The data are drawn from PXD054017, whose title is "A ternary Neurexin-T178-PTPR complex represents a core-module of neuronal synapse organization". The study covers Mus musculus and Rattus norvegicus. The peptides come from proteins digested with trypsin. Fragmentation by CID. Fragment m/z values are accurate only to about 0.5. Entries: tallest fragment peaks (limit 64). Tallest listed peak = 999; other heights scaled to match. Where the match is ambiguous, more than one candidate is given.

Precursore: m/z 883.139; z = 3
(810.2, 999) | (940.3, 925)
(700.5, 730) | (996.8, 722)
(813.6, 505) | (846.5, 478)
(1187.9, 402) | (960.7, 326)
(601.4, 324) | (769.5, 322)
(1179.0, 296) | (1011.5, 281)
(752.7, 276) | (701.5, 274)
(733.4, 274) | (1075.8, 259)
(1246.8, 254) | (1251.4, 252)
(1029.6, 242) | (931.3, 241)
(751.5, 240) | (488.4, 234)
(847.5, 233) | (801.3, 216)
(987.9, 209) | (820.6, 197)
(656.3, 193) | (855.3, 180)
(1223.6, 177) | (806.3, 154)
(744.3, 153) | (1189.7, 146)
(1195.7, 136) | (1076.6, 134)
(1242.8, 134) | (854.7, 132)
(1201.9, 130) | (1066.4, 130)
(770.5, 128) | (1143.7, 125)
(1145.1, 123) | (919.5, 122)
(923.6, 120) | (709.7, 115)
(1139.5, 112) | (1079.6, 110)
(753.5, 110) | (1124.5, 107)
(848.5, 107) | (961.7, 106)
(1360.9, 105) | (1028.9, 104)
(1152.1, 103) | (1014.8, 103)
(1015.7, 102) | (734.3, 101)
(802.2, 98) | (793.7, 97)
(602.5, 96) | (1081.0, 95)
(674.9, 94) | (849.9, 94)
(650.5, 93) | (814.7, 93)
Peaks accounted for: [(488.4, "y4"), (601.4, "y5 +I"), (700.5, "y6 +V"), (813.6, "y7 +I"), (960.7, "y8 +F"), (1075.8, "y9 +D"), (1189.7, "y10 +N"), (1246.8, "y11 +G"), (1360.9, "y12 +N"), (709.7, "y13^2 +G"), (810.2, "y15^2 +NS"), (940.3, "y17^2 +LF"), (996.8, "y18^2 +L"), (1187.9, "y22^2"), (656.3, "b7"), (769.5, "b8 +L"), (1029.6, "b10 +LF"), (1143.7, "b11 +N"), (1145.1, "b22^2"), (1201.9, "b23^2 +L"), (1251.4, "b24^2 +V"), (602.5, "y5+i"), (770.5, "b8+i"), (814.7, "y7+i"), (961.7, "y8+i"), (1076.6, "y9+i")]
Top hit: TTAPDGLLLFNSGNGNDFIVIELVK
Confidence: very high
Modified residues: none
Stretches of unproven order: T1-A3, P4-L7, L9-F10